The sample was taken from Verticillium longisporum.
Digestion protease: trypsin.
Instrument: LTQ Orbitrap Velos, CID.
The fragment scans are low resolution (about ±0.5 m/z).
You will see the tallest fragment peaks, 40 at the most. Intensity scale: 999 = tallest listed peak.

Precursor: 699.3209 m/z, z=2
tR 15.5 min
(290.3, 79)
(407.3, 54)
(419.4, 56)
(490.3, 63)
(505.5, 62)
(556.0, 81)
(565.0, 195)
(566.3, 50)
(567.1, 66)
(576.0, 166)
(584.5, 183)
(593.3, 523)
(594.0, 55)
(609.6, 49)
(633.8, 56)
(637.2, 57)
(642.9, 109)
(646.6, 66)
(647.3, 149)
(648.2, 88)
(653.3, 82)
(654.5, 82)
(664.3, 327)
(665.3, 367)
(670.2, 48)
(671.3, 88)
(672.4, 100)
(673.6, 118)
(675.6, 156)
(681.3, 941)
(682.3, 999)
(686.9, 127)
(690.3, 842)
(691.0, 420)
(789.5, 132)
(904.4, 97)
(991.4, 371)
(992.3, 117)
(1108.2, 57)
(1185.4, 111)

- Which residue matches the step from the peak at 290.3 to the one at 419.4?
  The match is glutamate (E): gap 129.1, residue mass 129.0.

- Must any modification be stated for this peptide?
  No modifications to list.

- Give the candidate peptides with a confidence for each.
  LVGHSDNNAAEDR
Match confidence: 0.99
Other contenders: none

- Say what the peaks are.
  690.3 parent-H2O 2+
593.3 y11 2+
991.4 y9
565.0 y10 2+
584.5 y11-H2O 2+
675.6 y6
789.5 y7
992.3 y9 isotope
1185.4 y11
642.9 y12 2+
904.4 y8
556.0 y10-H2O 2+
290.3 y2
490.3 y4
419.4 y3
633.8 y12-H2O 2+
407.3 b4